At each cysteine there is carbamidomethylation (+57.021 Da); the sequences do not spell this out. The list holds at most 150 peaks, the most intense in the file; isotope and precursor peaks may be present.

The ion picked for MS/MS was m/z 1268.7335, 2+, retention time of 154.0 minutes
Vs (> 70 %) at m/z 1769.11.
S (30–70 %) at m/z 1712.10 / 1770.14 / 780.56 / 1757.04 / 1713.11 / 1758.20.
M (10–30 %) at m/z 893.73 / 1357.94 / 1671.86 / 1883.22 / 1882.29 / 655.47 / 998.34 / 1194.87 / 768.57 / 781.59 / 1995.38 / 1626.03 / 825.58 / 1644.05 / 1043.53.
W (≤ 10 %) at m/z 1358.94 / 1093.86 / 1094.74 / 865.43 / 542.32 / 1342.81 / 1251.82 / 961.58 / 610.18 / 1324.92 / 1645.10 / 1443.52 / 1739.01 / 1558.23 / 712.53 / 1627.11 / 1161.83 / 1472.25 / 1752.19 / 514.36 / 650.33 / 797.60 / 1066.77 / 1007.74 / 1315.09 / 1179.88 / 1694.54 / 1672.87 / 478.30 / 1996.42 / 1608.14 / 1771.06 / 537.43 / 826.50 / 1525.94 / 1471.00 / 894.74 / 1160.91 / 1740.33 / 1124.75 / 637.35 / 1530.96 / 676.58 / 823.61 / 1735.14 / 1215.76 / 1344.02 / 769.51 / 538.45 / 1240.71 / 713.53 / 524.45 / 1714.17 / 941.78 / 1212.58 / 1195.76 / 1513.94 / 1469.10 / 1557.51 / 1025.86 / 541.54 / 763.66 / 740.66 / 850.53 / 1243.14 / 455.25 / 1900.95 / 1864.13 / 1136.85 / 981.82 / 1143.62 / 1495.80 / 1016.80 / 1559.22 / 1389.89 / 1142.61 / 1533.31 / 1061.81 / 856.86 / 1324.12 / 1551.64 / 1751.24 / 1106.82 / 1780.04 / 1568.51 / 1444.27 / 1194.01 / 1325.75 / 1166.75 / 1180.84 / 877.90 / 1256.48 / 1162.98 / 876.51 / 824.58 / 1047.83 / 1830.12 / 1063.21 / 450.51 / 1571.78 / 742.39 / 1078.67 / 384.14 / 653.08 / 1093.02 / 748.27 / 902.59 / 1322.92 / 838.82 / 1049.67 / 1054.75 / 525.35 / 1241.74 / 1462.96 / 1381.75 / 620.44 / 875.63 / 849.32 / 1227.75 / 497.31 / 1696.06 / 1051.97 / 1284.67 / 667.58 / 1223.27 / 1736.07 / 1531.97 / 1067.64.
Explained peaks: a5 = 514.36; b5-H2O = 524.45; b5 = 542.32; b6 = 655.47; a7 = 740.66; y7-NH3 = 763.66; b7 = 768.57; b7 13C = 769.51; y7 = 780.56; y7 13C = 781.59; a8 = 797.60; b8 = 825.58; b8 13C = 826.50; y8 = 893.73; b10-H2O = 961.58; y19++ = 998.34; b11 = 1066.77; b11 13C = 1067.64; y10 = 1093.86; b12-H2O = 1161.83; b12-H2O 13C = 1162.98; b12 = 1179.88; b12 13C = 1180.84; y11 = 1194.87; y11 13C = 1195.76; b13-H2O = 1324.92; b13-H2O 13C = 1325.75; b13 = 1342.81; y12 = 1357.94; y12 13C = 1358.94; y13 = 1471.00; b15 = 1530.96; b15 13C = 1531.97; b16-H2O = 1626.03; b16-H2O 13C = 1627.11; b16 = 1644.05; b16 13C = 1645.10; y16 = 1712.10; y16 13C = 1713.11; b17-H2O = 1739.01; b17 = 1757.04; b17 13C = 1758.20; y17 = 1769.11; y17 13C = 1770.14; y18-H2O = 1864.13; y18 = 1882.29; y18 13C = 1883.22; y19 = 1995.38; y19 13C = 1996.42
Match: EADLIIIGPGSLYTSILPNLLVPK (prob. 99%)
Matched intensity: 67%
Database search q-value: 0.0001
Source protein: Gluconeogenesis factor (mgfK, O06974)
Residues: 178-201
Observed mass: 2535.452 Da
Residues the ladder does not order: E1-I5, P9-S11, P18-K24

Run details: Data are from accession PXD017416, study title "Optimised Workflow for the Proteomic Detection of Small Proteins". The sample material stems from Bacillus subtilis subsp. subtilis str. 168. The sample: strain: 168 trp+; material: cells; extract: trypsin digest; method: LTQ Orbitrap Elite, CID. Digestion protease: trypsin. Peptide fragmentation: CID. Fragment masses are of low resolution, good to about 0.5 m/z.